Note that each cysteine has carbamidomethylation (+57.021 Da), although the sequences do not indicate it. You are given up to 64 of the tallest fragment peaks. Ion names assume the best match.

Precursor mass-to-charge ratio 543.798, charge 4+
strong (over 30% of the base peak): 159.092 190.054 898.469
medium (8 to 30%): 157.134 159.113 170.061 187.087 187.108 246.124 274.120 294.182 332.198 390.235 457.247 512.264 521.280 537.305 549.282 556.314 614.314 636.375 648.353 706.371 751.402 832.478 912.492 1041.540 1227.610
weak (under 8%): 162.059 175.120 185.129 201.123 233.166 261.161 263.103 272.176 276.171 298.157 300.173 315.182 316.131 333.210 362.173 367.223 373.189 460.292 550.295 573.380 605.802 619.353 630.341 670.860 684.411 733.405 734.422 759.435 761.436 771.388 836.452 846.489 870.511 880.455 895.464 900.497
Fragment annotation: 159.092 [imm(W)], 512.264 [y8-H2O++], 294.182 [y2+], 1041.540 [y8+], 614.314 [y9++], 246.124 [internal SW-CO], 159.113 [a2+], 457.247 [y3+], 912.492 [y7+], 187.108 [b2+], 1227.610 [y9+], 648.353 [b5+], 157.134 [internal IA-CO], 556.314 [y4+], 274.120 [internal SW], 332.198 [internal FIA], 706.371 [y11++], 549.282 [internal SWKF], 521.280 [y8++], 832.478 [b7+], 261.161 [internal FI], 670.860 [y10++], 233.166 [internal FI-CO], 761.436 [b6+], 605.802 [y9-NH3++], 684.411 [y5+], 185.129 [internal IA], 272.176 [internal LW-CO], 276.171 [y2-H2O+], 900.497 [y14++], 300.173 [internal LW], 895.464 [y7-NH3+], 460.292 [internal KFIA], 630.341 [b5-H2O+], 315.182 [internal WK], 836.452 [y13++], 316.131 [internal WE], 373.189 [b3+]
Leading candidate: VSWKFIALWENNKVYFK - 99%
Chemical formula: C108H154N24O24; Calculated monoisotopic mass: 2171.1568 Da; Bond coverage: 13 of 16; Measured neutral mass: 2171.163 Da; Residues the ladder does not order: V1-S2, F16-K17

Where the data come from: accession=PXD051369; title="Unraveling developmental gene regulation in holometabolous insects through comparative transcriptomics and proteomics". The sample was taken from Bombyx mori. The sample: material: whole animal; time: pupa, day 3 post-pupation; stage: pupa. Cleaved with trypsin. MS2 spectra: HCD, acquired on Orbitrap Exploris 480.